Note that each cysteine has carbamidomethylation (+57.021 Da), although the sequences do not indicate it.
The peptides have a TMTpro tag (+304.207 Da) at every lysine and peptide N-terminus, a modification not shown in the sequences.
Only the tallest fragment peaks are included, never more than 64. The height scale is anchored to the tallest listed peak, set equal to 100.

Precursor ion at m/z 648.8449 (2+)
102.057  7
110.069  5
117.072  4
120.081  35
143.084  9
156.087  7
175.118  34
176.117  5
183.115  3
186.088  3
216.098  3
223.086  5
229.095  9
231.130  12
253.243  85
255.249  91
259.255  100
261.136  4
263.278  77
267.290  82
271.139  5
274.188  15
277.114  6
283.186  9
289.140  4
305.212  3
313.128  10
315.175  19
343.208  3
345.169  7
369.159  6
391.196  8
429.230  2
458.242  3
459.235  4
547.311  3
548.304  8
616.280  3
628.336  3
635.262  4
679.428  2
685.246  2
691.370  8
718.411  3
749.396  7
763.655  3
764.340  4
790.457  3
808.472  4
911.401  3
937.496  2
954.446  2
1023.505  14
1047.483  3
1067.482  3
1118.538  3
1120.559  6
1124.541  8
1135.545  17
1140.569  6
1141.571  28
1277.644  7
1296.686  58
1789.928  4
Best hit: no reliable match
Neutral mass: 1295.675 Da

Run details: The biological material was derived from Cricetulus griseus. Sample details: run type: fraction series; strain: CHO-K1 GS; material: cells; extract: tryptic peptides, high pH reversed-phase fraction; fraction: fraction 1. Protein digestion was performed with trypsin. MS/MS acquired on timsTOF Pro.